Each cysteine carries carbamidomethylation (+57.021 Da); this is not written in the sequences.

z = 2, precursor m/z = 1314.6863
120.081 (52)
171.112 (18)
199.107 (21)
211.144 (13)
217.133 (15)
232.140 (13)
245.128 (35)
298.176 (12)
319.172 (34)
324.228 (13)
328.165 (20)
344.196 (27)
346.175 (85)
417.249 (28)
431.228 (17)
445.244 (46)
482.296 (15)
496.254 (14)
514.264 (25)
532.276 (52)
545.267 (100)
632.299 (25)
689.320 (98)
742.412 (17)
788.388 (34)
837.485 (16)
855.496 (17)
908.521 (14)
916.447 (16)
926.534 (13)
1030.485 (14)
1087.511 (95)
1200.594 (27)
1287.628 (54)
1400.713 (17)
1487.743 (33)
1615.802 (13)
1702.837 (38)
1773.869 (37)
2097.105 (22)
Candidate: TPFVSPLLASQSLSIGNQVGSPESGR (0.99)
Modified residues: none; Molecular formula: C114H186N32O39; Calculated mass: 2627.3555 Da; Backbone bonds with an ion: 21 of 25; Protein match: Acrosin-binding protein (ACRBP, Q8NEB7); Residues: 402-427; Taxon: Homo sapiens; Residues the ladder does not order: T1-P2, P6-L7, P22-E23, G25-R26
Interpreted peaks:
545.267 → y5
689.320 → y7
1087.511 → y11
346.175 → b3
1287.628 → y13
120.081 → Imm-F
532.276 → b5
445.244 → b4
1702.837 → y17
1773.869 → y18
245.128 → PF internal
319.172 → y3
788.388 → y8
1487.743 → y15
417.249 → a4
344.196 → PFV internal
1200.594 → y12
514.264 → b5-H2O
632.299 → y6
2097.105 → y21
199.107 → b2
328.165 → b3-H2O
171.112 → a2
1400.713 → y14
431.228 → PFVS internal
742.412 → b7
855.496 → b8
916.447 → y9
837.485 → b8-H2O
482.296 → PLLAS internal
217.133 → PF-CO internal
1030.485 → y10
908.521 → b9-H2O
1615.802 → y16
926.534 → b9
232.140 → y2
211.144 → PL internal
324.228 → PLL internal
298.176 → SPL internal

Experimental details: The sample was sourced from Homo sapiens. Experimental condition: material: ejaculated spermatozoa. The proteins had been digested by trypsin. Peptide fragmentation: HCD.